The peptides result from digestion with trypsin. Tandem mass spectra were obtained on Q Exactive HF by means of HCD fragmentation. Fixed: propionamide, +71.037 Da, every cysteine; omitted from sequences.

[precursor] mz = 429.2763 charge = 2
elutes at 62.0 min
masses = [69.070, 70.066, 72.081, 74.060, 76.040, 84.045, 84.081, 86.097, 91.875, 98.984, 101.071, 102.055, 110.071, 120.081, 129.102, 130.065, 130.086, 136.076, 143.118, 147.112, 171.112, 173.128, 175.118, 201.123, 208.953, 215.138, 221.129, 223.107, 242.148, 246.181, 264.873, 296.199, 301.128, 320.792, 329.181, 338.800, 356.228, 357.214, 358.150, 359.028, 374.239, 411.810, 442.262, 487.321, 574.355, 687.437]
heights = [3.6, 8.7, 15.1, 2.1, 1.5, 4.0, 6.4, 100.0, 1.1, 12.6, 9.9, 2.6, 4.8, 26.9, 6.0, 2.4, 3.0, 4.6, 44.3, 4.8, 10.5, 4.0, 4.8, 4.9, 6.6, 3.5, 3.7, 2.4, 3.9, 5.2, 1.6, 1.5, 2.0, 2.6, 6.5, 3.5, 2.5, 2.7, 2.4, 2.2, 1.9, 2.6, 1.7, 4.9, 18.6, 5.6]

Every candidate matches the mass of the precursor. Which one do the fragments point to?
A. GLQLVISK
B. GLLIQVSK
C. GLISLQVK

C
Per candidate, the matched b and y ions number 3 for A, 4 for B and 7 for C.

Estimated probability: 0.99
Fragment ions: 147.11 (y1), 246.18 (y2), 374.24 (y3), 487.32 (y4), 574.36 (y5), 687.44 (y6), 171.11 (b2), 129.10 (y1-H2O), 130.09 (y1-NH3), 356.23 (y3-H2O), 357.21 (y3-NH3), 143.12 (a2), 173.13 (internal IS-CO), 201.12 (internal IS), 242.15 (internal LQ), 329.18 (internal SLQ), 442.26 (internal ISLQ), 72.08 (imm. V), 84.05 (imm. Q-NH3), 84.08 (imm. K-NH3), 86.10 (imm. L/I), 101.07 (imm. Q)